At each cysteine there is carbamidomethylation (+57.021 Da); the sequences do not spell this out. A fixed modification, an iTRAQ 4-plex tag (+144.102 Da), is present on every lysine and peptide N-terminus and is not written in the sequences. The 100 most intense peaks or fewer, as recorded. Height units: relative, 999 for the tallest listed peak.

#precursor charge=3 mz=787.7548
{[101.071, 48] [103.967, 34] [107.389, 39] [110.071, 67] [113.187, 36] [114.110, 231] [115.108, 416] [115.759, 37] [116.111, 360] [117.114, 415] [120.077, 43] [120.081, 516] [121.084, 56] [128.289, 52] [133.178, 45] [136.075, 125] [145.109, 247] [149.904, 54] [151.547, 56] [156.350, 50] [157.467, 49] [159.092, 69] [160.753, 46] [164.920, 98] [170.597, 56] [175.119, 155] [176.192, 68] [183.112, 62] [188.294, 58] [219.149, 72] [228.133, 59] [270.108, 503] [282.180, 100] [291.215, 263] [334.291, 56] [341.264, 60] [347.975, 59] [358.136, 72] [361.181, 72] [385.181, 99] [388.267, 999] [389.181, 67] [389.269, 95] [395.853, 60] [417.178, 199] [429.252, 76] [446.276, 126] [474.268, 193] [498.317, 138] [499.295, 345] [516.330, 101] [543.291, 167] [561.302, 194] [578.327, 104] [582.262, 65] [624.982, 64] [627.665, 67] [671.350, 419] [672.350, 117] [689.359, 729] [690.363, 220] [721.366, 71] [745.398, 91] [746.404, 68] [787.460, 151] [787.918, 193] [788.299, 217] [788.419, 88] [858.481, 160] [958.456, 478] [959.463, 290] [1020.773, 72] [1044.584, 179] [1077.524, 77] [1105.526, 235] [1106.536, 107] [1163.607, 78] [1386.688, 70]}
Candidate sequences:
1. ESLSQPGDFVLSVLNDQPK, secure, 99%
Modified residues: only the fixed ones; Calculated mass: 2360.2467 Da; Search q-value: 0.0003; Protein match: Tyrosine-protein phosphatase non-receptor type 6 (Ptpn6, P29351); Neutral mass: 2360.243 Da
Peaks accounted for:
101.071: Imm-Q
114.110: reporter ion
115.108: reporter ion
116.111: reporter ion
117.114: reporter ion
120.081: Imm-F
121.084: Imm-F+i
145.109: tag ion
228.133: int LN
270.108: int PGD
291.215: y1
358.136: int NDQ
361.181: b2
388.267: y2
389.269: y2+i
417.178: int PGDF
446.276: a3
474.268: b3
498.317: y3-H2O
499.295: y3-NH3
516.330: y3
543.291: b4-H2O
561.302: b4
671.350: b5-H2O
672.350: b5-H2O+i
689.359: b5
690.363: b5+i
745.398: y5
746.404: y5+i
858.481: y6
958.456: b8
959.463: b8+i
1044.584: y8
1105.526: b9
1106.536: b9+i
1386.688: b12-H2O

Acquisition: Source organism: Mus musculus. The sample: material: sperm; itraq mix: Cmtm4 knockout and wild type. Digestion protease: trypsin. The peptides were measured on Q Exactive.